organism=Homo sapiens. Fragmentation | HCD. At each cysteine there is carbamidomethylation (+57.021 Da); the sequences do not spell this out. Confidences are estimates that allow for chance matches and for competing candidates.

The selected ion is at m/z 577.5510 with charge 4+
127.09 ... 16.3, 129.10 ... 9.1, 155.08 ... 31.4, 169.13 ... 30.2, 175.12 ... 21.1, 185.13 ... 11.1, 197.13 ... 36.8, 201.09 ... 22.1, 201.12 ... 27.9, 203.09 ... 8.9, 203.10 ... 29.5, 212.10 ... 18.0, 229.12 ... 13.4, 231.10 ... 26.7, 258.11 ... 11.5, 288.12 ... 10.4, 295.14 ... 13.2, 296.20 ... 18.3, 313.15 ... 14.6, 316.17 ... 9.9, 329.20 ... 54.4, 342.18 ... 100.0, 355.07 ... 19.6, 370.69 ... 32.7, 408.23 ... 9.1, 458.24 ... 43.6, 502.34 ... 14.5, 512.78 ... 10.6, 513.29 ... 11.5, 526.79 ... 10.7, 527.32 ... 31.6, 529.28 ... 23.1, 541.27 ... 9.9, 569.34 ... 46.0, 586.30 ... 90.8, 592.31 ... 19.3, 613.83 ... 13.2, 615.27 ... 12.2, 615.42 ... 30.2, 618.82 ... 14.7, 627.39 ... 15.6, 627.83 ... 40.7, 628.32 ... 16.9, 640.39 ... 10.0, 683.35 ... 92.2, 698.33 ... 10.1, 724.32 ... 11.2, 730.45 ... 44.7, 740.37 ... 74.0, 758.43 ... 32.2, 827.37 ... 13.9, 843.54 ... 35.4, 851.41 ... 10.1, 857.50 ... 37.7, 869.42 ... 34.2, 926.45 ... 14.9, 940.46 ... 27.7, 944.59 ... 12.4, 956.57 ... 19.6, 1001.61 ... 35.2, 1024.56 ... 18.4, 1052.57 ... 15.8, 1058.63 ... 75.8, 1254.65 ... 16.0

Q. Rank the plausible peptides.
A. TEGPETKPVLMALAEGPGAEGPR
Chance of being right: 0.99
Close rivals: nothing close

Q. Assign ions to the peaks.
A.
GP-CO internal: 127.09
GP internal: 155.08
PV-CO internal: 169.13
y1: 175.12
AL internal: 185.13
PV internal: 197.13
AE internal: 201.09
MA internal: 203.09
a2: 203.10
GPG internal: 212.10
b2: 231.10
AEG internal: 258.11
b3: 288.12
LMA internal: 316.17
y3: 329.20
y7^2: 342.18
y8^2: 370.69
y4: 458.24
b10^2: 526.79
y5: 529.28
y6: 586.30
b11^2: 592.31
b6: 615.27
b12-H2O^2: 618.82
b12^2: 627.83
y7: 683.35
y8: 740.37
y9-H2O: 851.41
y9: 869.42
y10: 940.46
b10: 1052.57
b12: 1254.65

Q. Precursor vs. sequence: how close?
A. Calculated m/z 577.5467 implies an error of +7.5 ppm.

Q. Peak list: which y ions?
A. y1, y3, y4, y5, y6, y7, y8, y9 and y10.